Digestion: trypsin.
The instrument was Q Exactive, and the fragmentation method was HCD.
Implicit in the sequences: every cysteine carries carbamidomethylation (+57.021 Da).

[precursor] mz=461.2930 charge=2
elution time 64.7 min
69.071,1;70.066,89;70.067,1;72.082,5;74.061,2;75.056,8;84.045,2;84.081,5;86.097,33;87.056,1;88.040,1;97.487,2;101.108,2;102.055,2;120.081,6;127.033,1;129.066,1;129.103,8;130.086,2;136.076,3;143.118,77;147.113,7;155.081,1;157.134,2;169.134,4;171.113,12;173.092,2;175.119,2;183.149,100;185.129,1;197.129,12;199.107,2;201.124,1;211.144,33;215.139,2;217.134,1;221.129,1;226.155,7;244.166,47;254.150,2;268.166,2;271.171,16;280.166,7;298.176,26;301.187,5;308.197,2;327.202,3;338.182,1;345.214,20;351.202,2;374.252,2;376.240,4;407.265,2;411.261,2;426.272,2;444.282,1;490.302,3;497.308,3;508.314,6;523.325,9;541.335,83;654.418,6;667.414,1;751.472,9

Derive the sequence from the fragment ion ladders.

The precursor is at m/z 461.2930, its charge is 2+, and its neutral mass is 920.571 Da.

y series, C-terminal residue first, counted from water plus a proton (19.018):
y1 147.113: +128.095 = K
y2 244.166: +97.053 = P
y3 345.214: +101.048 = T
y4 444.282: +99.068 = V
y5 541.335: +97.053 = P
y6 654.418: +113.083 = L/I
y7 751.472: +97.054 = P
Mass difference, last y ion to MH+: 170.11 = a gap that could be A + V, or G + L/I

b-ion series, N-terminus onward, starting at 1.007 (a proton):
b2 171.113: +170.106 = a gap that could be A + V, or G + L/I
b3 268.166: +97.053 = P

The steps fix [gap 170.106]PLPVTPK, where a mass stands for residues that they leave open. Any L could be I.

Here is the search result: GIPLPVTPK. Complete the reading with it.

GI weighs 170.106, for the gap of 170.106.
Peptide mass: 920.570 Da (calculated).

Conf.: 99%
Ion assignments:
y1	147.113
y2	244.166
y3	345.214
y4	444.282
y5	541.335
y5++	271.171
y6	654.418
y7	751.472
y7++	376.240
b2	171.113
b3	268.166
y1-H2O	129.103
y1-NH3	130.086
y2-H2O	226.155
y3-H2O	327.202
y4-H2O	426.272
y5-H2O	523.325
a2	143.118
internal-PV-CO	169.134
internal-IP-CO	183.149
internal-PV	197.129
internal-TP	199.107
internal-VT	201.124
internal-IP	211.144
internal-PVT-H2O	280.166
internal-PVT	298.176
internal-PLP	308.197
internal-PLPV	407.265
internal-LPVT	411.261
internal-PLPVT	508.314
imm(P)	70.066
imm(V)	72.082
imm(T)	74.061
imm(K-NH3)	84.081
imm(L/I)	86.097
imm(K)	101.108